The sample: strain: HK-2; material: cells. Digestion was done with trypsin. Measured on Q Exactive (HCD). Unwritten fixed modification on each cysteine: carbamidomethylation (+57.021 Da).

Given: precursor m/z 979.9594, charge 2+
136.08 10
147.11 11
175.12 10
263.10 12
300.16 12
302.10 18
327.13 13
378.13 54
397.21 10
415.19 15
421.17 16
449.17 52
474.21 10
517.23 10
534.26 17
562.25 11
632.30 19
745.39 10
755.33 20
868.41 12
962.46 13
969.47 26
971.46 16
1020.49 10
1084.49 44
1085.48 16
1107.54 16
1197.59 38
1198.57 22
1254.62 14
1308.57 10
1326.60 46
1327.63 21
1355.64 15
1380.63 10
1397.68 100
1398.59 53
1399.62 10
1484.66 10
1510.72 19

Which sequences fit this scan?
1. FDDAIAELDTLNEDSYK: 99%

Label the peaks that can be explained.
[(147.11, "y1"), (397.21, "y3"), (755.33, "y6"), (868.41, "y7"), (969.47, "y8"), (1084.49, "y9"), (1197.59, "y10"), (1326.60, "y11"), (1397.68, "y12"), (1510.72, "y13"), (263.10, "b2"), (378.13, "b3"), (449.17, "b4"), (562.25, "b5"), (1308.57, "y11-H2O"), (1380.63, "y12-NH3"), (421.17, "a4"), (534.26, "a5"), (971.46, "parent-NH3++"), (300.16, "DAI internal"), (302.10, "DDA internal"), (415.19, "DDAI internal"), (136.08, "imm Y")]

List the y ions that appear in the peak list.
y1, y3, y6, y7, y8, y9, y10, y11, y12 and y13.

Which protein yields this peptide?
14-3-3 protein eta (YWHAH, Q04917), residues 201 to 217; it is shared, with other genes numbering 1.

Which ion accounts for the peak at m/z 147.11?
The annotation at m/z 147.11 is y1, which stands for the last residue (K), charge 1+.

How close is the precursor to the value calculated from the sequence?
Error +12.7 ppm vs. calculated m/z 979.9469.